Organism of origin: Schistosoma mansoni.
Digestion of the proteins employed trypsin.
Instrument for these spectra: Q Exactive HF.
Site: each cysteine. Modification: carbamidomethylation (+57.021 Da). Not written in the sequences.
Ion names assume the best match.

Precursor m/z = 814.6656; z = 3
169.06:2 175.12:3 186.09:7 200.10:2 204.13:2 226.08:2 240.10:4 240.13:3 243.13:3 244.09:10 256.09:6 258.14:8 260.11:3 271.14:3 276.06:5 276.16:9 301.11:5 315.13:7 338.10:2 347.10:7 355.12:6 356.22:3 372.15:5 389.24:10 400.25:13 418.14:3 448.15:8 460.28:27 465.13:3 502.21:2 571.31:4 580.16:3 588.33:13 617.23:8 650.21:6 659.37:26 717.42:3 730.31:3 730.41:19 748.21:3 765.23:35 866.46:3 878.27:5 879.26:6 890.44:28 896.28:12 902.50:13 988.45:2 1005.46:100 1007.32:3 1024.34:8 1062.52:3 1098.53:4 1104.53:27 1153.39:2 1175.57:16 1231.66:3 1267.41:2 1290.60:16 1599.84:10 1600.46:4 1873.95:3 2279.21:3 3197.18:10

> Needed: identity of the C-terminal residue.
Lysine [K].

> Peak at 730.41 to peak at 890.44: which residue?
gap=160.03; residue=cysteine (C) with carbamidomethylation; residue mass=160.03

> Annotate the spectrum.
- b2-NH3, 169.06
- b2, 186.09
- internal AQ, 200.10
- internal LE, 243.13
- internal QD, 244.09
- y2-H2O, 258.14
- internal MQ, 260.11
- internal AAQ, 271.14
- internal DC, 276.06
- y2, 276.16
- b3, 301.11
- internal QDA, 315.13
- internal DCA, 347.10
- internal QQD, 372.15
- y3, 389.24
- internal DCAA, 418.14
- b4, 448.15
- y4, 460.28
- internal DM(+15.99)SD, 465.13
- y5-NH3, 571.31
- y5, 588.33
- b6, 650.21
- y6, 659.37
- y7, 730.41
- b7-NH3, 748.21
- b7, 765.23
- b8-H2O, 878.27
- b8-NH3, 879.26
- y8, 890.44
- b8, 896.28
- y9-NH3, 988.45
- y9, 1005.46
- b9-NH3, 1007.32
- b9, 1024.34
- y10, 1104.53
- y11, 1175.57
- b11, 1267.41
- y12, 1290.60

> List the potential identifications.
NADM(+15.99)SDDMQQDAVDCAAQALEK
ID confidence: 99%

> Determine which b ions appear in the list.
b2, b3, b4, b6, b7, b8, b9 and b11.

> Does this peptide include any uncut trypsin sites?
No, none.

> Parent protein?
Dynein light chain (c8319_g1_i1, A0A146MG81), residues 11 to 32; number of other genes with the same peptide: 3.